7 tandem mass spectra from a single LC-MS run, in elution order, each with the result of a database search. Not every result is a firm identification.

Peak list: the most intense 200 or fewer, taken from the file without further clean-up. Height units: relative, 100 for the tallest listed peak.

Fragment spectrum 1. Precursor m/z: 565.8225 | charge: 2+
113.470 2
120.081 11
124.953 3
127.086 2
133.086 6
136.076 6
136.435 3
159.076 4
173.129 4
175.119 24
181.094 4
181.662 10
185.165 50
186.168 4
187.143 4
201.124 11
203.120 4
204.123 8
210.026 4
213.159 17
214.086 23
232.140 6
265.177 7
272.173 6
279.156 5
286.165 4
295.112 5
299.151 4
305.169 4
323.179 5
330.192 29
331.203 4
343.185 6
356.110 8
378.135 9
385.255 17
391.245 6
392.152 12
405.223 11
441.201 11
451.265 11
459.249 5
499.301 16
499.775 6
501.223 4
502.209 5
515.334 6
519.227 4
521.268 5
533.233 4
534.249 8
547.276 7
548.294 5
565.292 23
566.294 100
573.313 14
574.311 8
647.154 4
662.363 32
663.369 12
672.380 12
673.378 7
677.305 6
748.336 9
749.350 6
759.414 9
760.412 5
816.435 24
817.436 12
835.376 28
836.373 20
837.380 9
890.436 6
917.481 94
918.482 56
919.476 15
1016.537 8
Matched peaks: 175.119 is y1 | 232.140 is y2 | 331.203 is y3 | 573.313 is y5 | 672.380 is y6 | 759.414 is y7 | 816.435 is y8 | 917.481 is y9 | 459.249 is y9^2 | 1016.537 is y10 | 213.159 is b2 | 499.775 is y10-H2O^2 | 185.165 is a2 | 186.168 is a2 13C | 574.311 is y5 13C | 673.378 is y6 13C | 760.412 is y7 13C | 817.436 is y8 13C | 918.482 is y9 13C
Putative IDs:
1) IVTGSVNQVGR via the M+1 peak [very strong]
Calculated mass: 1128.6251 Da
Matched intensity: 38%
Cleavages seen: 9 of 10
Observed mass: 1129.630 Da (M+1 peak)

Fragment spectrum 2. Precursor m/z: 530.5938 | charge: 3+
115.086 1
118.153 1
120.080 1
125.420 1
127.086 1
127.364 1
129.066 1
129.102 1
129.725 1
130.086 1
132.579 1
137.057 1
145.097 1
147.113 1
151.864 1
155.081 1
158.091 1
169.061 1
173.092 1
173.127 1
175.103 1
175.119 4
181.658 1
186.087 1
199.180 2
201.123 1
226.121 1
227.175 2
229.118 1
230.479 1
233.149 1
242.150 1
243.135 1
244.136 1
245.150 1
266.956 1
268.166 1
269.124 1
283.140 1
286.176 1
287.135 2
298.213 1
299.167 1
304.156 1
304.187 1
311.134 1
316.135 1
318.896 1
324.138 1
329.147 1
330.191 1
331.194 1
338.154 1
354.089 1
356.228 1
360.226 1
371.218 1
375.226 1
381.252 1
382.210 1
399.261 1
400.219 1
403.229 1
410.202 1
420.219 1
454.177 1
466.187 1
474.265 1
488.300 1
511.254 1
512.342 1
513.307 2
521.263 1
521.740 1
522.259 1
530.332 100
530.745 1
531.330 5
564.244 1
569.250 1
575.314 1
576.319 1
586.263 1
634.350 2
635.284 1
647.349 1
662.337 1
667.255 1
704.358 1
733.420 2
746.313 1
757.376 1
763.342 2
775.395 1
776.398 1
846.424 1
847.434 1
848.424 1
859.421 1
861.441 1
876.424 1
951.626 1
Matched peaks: 175.119 is y1 | 403.229 is y3 | 474.265 is y4 | 575.314 is y5 | 704.358 is y6 | 775.395 is y7 | 846.424 is y8 | 229.118 is b2 | 158.091 is y1-NH3 | 287.135 is y2-NH3 | 757.376 is y7-H2O | 201.123 is a2 | 586.263 is int. PAM(+15.99)QAA | 576.319 is y5 13C | 776.398 is y7 13C | 847.434 is y8 13C
Putative IDs:
1) DLPAM(+15.99)QAAAETAVER via the M+1 peak [very strong]
Calculated mass: 1587.7563 Da
Matched intensity: 8%
Cleavages seen: 8 of 14
Observed mass: 1588.760 Da (M+1 peak)

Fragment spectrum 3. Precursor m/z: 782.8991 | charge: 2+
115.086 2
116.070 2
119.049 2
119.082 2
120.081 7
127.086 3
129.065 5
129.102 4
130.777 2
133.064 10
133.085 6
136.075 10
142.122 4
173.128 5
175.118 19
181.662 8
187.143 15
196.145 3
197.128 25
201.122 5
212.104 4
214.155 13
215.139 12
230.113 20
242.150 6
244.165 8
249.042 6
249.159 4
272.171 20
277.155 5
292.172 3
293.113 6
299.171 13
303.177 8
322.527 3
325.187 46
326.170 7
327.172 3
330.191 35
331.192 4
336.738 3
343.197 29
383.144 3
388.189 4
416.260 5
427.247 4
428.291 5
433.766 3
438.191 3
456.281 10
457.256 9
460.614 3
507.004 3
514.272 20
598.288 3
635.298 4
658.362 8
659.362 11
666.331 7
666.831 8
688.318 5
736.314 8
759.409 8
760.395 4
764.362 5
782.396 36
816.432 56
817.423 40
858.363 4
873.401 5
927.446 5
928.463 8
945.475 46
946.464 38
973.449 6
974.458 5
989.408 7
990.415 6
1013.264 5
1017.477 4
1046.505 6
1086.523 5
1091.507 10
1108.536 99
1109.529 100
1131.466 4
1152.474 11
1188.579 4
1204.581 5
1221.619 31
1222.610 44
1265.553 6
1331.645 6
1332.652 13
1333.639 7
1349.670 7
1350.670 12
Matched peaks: -
Putative IDs: not identified
Observed mass: 1563.784 Da

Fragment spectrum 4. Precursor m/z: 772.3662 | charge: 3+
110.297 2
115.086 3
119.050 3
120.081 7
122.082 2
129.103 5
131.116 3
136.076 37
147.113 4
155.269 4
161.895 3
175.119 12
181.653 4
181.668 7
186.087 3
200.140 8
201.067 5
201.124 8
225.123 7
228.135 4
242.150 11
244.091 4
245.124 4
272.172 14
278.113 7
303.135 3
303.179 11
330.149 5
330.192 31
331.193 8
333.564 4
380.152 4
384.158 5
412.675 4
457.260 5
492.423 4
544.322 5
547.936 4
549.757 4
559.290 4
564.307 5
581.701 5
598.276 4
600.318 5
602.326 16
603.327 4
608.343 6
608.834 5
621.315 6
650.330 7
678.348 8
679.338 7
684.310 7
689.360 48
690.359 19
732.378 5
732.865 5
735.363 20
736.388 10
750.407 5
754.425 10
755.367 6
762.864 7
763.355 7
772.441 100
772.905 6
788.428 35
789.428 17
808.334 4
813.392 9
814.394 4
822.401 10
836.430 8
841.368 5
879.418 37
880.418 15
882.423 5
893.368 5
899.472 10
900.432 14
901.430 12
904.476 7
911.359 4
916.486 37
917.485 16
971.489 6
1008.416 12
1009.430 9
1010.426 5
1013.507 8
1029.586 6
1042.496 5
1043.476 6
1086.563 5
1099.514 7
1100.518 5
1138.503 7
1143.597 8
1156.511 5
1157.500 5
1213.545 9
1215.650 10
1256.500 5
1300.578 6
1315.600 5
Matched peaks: 175.119 is y1 | 303.179 is y2 | 602.326 is y5 | 689.360 is y6 | 788.428 is y7 | 916.486 is y8 | 1029.586 is y9 | 1143.597 is y10 | 242.150 is b2 | 808.334 is b6 | 1008.416 is b8 | 899.472 is y8-NH3 | 225.123 is b2-NH3 | 136.076 is immonium Y | 603.327 is y5 13C | 690.359 is y6 13C | 789.428 is y7 13C | 917.485 is y8 13C
Putative IDs:
1) LQQDC(+57.02)YEAYNIQVSGLEQR via the M+1 peak [very strong]
Calculated mass: 2313.0696 Da
Matched intensity: 31%
Cleavages seen: 11 of 18
Observed mass: 2314.077 Da (M+1 peak)

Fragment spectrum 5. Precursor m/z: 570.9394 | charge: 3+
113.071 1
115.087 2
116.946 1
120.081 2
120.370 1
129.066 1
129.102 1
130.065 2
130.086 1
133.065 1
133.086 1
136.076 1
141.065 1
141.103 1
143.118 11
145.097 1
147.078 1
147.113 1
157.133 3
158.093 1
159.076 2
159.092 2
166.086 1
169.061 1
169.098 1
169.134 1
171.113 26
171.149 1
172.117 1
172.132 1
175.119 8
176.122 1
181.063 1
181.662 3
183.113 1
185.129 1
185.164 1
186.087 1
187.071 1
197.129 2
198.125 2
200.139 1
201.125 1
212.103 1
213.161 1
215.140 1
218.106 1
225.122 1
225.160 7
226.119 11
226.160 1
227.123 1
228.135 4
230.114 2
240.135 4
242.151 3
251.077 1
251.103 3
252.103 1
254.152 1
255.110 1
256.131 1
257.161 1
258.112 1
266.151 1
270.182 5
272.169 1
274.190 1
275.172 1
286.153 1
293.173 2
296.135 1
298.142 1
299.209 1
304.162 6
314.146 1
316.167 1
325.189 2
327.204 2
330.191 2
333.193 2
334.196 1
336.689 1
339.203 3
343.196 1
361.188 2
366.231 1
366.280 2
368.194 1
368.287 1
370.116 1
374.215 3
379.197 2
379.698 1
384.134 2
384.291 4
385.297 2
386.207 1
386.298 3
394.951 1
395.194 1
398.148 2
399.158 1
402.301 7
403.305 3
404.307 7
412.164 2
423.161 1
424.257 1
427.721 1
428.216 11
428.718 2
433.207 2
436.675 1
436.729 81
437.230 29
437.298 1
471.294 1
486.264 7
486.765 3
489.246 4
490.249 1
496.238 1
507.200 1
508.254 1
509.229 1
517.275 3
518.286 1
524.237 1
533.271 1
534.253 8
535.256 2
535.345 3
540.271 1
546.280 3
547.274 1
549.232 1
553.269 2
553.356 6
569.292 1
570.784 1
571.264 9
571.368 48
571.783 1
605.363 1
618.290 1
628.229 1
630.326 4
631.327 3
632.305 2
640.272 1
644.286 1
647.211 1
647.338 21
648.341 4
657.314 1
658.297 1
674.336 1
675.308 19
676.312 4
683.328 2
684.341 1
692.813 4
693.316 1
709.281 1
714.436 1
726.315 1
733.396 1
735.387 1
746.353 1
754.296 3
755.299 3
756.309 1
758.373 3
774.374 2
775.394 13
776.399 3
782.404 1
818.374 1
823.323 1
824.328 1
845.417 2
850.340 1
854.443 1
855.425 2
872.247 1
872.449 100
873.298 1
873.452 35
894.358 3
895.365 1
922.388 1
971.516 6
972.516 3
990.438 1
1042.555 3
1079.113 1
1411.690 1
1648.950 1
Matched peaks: 147.113 is y1 | 333.193 is y2 | 533.271 is y4 | 630.326 is y5 | 129.066 is b2 | 228.135 is b3 | 327.204 is b4 | 424.257 is b5 | 129.102 is y1-H2O | 130.086 is y1-NH3 | 316.167 is y2-NH3 | 200.139 is a3 | 299.209 is a4 | 159.092 is immonium W | 631.327 is y5 13C
Putative IDs:
1) AGVVPPAEEDDPAEWK via the M+1 peak [weak]
Observed mass: 1709.796 Da (M+1 peak)

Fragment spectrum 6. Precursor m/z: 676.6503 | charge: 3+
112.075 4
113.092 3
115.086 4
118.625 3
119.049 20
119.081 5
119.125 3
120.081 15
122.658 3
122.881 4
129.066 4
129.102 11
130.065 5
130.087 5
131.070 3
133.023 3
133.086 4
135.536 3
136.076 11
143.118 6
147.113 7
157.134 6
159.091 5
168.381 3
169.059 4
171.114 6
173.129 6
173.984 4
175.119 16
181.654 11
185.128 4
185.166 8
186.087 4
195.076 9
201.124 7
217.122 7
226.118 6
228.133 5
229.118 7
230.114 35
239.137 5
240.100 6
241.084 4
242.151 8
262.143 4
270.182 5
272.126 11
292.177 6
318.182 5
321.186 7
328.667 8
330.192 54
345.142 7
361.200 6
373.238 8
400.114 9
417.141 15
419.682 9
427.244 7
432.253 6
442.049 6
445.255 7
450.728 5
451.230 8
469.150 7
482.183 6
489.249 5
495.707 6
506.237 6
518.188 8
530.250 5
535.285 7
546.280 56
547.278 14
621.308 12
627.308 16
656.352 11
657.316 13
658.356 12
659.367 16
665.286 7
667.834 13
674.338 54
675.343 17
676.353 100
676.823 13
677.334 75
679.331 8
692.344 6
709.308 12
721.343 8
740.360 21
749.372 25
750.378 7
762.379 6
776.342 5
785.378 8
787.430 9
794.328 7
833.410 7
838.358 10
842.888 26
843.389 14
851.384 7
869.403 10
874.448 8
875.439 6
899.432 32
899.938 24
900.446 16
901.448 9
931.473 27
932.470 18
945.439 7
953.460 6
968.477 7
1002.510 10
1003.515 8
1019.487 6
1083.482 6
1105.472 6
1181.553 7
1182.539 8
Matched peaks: 175.119 is y1 | 361.200 is y2 | 546.280 is y4 | 674.338 is y5 | 787.430 is y6 | 874.448 is y7 | 931.473 is y8 | 1002.510 is y9 | 230.114 is b2 | 482.183 is b4 | 709.308 is b6 | 838.358 is b7 | 657.316 is y5-NH3 | 159.091 is immonium W | 675.343 is y5 13C | 932.470 is y8 13C | 1003.515 is y9 13C
Putative IDs:
1) TQIDQVESTAGSLQGQWR plus an aluminium ion in place of three protons (+23.958 Da), site not determined [strong]
Observed mass: 2026.929 Da

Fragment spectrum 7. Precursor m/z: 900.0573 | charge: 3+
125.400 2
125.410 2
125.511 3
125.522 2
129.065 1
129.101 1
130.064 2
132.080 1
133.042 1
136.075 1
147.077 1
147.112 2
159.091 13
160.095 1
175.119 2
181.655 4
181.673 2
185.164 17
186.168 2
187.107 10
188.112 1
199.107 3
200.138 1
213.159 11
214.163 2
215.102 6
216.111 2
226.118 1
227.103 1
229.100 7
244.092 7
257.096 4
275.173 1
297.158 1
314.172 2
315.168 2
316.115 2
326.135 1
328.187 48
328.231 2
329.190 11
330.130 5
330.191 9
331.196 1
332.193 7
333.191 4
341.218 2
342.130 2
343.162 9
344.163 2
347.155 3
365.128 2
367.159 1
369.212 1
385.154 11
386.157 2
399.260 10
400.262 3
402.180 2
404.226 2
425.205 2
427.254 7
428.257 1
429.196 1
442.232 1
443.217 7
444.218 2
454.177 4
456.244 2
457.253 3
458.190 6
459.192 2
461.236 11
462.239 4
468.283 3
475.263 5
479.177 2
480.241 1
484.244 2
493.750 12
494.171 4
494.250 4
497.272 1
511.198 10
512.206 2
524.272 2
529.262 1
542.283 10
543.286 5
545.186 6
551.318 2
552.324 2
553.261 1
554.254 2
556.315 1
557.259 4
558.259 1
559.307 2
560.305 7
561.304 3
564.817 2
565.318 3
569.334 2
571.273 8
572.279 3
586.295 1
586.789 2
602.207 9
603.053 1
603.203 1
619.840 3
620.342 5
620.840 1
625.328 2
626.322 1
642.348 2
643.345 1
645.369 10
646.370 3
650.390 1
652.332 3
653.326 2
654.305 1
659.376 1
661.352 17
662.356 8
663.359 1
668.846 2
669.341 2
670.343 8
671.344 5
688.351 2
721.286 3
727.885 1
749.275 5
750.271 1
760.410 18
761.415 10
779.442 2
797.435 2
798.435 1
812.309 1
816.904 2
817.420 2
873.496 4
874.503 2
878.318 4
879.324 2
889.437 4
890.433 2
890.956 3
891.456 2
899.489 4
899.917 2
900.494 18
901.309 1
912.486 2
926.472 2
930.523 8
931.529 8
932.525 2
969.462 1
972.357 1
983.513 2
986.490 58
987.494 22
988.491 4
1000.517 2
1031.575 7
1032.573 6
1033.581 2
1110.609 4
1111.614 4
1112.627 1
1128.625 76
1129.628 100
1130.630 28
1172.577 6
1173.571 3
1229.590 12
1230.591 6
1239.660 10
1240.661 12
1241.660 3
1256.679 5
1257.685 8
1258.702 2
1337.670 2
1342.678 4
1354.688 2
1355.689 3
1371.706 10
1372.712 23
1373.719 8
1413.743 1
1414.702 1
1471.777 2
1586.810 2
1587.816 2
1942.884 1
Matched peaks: 175.119 is y1 | 333.191 is y3 | 404.226 is y4 | 475.263 is y5 | 645.369 is y7 | 889.437 is y9 | 986.490 is y10 | 493.750 is y10^2 | 1172.577 is y11 | 586.789 is y11^2 | 1229.590 is y12 | 1342.678 is y13 | 257.096 is b2 | 385.154 is b3 | 545.186 is b4 | 602.207 is b5 | 749.275 is b6 | 878.318 is b7 | 457.253 is y5-H2O | 969.462 is y10-NH3 | 229.100 is a2 | 314.172 is int. EAL | 316.115 is int. DEA | 342.130 is int. PED | 365.128 is int. C(+57.02)GF | 402.180 is int. IQC(+57.02) | 429.196 is int. DEAL | 479.177 is int. YDEA | 494.171 is int. C(+57.02)GFE | 133.042 is immonium C(cam) | 136.075 is immonium Y | 159.091 is immonium W | 160.095 is immonium W 13C | 386.157 is b3 13C | 494.250 is y10^2 13C | 646.370 is y7 13C | 879.324 is b7 13C | 890.433 is y9 13C | 987.494 is y10 13C | 988.491 is y10 13C2 | 1173.571 is y11 13C | 1230.591 is y12 13C
Putative IDs:
1) C(+39.99)IQC(+57.02)GFEYDEALGWPEDGIAAGTR [moderate]
Observed mass: 2697.150 Da

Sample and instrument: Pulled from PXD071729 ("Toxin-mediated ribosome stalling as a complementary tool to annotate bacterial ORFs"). The sample analysed here came from Mycobacterium tuberculosis H37Rv. Protease: trypsin. Instrument for these spectra: Orbitrap Eclipse.